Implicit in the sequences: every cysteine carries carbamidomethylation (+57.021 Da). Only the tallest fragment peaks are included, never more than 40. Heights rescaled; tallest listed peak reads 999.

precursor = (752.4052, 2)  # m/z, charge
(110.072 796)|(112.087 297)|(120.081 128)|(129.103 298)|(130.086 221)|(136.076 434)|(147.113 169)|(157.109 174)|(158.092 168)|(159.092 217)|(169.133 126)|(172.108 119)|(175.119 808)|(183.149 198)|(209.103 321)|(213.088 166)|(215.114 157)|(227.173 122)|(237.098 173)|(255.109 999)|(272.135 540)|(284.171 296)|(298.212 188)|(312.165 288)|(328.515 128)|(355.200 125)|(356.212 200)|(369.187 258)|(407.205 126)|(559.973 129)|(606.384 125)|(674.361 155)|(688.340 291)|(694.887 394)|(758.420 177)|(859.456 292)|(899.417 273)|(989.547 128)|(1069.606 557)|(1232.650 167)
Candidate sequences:
* DRYPLTASLTGPGR [0.90]
Precursor error: +7.8 ppm; Matched intensity: 53%; Source protein: Uncharacterized protein (CHLRE_13g567363v5, A0A2K3CZD8); Observed mass: 1502.796 Da; Order taken from the database: P4-L5, A7-G13
Peak labels: 112.087 imm. R-NH3 | 136.076 imm. Y | 157.109 y1-H2O | 158.092 y1-NH3 | 175.119 y1 | 215.114 y2-NH3 | 255.109 b2-NH3 | 272.135 b2 | 312.165 y3-NH3 | 369.187 y4-NH3 | 407.205 a3 | 694.887 y13^2 | 758.420 y8 | 859.456 y9 | 1069.606 y11 | 1232.650 y12

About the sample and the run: Species sampled: Chlamydomonas reinhardtii. The study characterises the ciliary glycocalyx of Chlamydomonas reinhardtii, whose main component is the mucin-like glycoprotein FMG1B, using cryo-EM, cryo-ET and proteomics, and compares wild type with fmg1b and fmg1a-fmg1b mutants. The runs deposited here are in-source CID LC-MS/MS analyses of isolated cilia from the wild-type strain, used to identify N-glycosites of FMG1B. The sample: strain: M32; genotype: wild type; material: isolated cilia. Peptides were produced with trypsin as the protease. How were the spectra acquired? On Q Exactive HF, using HCD.